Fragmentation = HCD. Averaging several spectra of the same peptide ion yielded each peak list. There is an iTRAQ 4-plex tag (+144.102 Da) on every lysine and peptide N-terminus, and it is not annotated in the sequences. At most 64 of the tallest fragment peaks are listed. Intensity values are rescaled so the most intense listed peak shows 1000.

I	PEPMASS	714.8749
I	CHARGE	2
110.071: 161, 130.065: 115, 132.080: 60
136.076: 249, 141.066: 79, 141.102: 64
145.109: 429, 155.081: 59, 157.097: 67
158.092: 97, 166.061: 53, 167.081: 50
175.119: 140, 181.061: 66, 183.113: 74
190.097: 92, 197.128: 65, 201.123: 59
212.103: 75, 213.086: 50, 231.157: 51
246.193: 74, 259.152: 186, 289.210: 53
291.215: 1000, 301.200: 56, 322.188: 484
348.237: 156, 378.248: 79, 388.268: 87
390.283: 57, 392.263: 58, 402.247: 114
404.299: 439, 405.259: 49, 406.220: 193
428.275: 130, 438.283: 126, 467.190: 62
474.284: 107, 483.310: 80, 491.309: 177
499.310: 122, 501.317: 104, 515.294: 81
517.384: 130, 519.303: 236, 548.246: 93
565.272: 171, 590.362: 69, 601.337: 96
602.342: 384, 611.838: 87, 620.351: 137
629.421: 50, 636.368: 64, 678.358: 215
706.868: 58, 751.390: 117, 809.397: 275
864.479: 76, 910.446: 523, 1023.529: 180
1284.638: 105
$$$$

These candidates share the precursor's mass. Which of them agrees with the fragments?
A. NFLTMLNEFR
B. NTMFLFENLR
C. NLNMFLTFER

Answer: A (NFLTMLNEFR).

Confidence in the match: 0.99
Fragment ions: y7 = 910.45, y2 = 322.19, whole tag = 145.11, b4-H2O = 602.34, y6 = 809.40, b3 = 519.30, y5 = 678.36, b2 = 406.22, b1 = 259.15, y8 = 1023.53, a3 = 491.31, y4 = 565.27, y1 = 175.12, b4 = 620.35, b5 = 751.39, y1-NH3 = 158.09, y4-NH3 = 548.25, b6 = 864.48, a1 = 231.16